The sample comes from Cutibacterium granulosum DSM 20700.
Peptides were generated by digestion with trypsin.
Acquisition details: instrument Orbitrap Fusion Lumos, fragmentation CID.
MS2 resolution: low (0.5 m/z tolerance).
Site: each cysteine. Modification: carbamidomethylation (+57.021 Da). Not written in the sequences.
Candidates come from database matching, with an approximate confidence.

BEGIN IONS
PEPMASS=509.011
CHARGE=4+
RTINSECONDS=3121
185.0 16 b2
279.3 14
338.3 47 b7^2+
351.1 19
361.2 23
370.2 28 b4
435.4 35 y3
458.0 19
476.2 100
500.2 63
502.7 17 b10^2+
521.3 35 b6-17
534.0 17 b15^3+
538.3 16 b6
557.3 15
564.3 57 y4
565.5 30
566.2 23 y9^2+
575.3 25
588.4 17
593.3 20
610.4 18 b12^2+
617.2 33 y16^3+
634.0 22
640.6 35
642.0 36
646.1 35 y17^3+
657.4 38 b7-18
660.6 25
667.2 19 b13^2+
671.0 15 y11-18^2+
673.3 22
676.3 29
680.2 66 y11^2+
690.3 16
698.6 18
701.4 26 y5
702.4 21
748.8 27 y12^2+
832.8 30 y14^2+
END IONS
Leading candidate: PSANPAHLDTTNLHELFR - confident, 99%
Modified residues: none
Elemental formula: C89H137N27O28
Theoretical neutral mass: 2032.0126 Da
Explained intensity: 51%
Bonds covered: 11 of 17
Protein: Succinyl-diaminopimelate desuccinylase (H641_07572, U1GFT1)
Protein's organism: Cutibacterium granulosum
Cleavage: one end was not made by the enzyme
Order not shown by the fragments: A3-N4, P5-A6, L8-D9, T11-N12, L16-R18